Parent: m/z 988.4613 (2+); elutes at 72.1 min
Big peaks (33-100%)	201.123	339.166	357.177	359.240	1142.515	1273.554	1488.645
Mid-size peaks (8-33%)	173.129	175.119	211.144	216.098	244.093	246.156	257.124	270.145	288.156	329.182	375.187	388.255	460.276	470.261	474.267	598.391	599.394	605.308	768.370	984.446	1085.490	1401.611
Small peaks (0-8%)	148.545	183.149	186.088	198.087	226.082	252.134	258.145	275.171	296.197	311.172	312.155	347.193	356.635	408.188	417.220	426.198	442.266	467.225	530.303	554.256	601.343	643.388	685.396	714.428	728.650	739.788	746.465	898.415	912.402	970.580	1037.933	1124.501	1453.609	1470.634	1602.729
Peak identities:
- y1+, 175.119
- y2+, 246.156
- y3+, 359.240
- y4+, 474.267
- y5+, 605.308
- y6+, 768.370
- y8+, 984.446
- y9+, 1085.490
- y10+, 1142.515
- y11+, 1273.554
- y12+, 1401.611
- y13+, 1488.645
- b2+, 201.123
- b3+, 288.156
- b4+, 375.187
- y10-H2O+, 1124.501
- y13-H2O+, 1470.634
- b3-H2O+, 270.145
- b4-H2O+, 357.177
- b5-H2O+, 470.261
- a2+, 173.129
- a4+, 347.193
- internal-SQ-H2O, 198.087
- internal-SQ, 216.098
- internal-ISQ-H2O, 311.172
- internal-ISQ, 329.182
Putative IDs: {"ISSSISQMGTSEYMDIAR": 0.99}
Elemental formula: C81H134N22O31S2
Mass error: +2.7 ppm
Intensity explained: 68%
Cleavages seen: 15 of 17
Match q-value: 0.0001
Order taken from the database: I1-S2, S11-E12

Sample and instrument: Proteolytic enzyme: trypsin. The spectra were recorded on Q Exactive.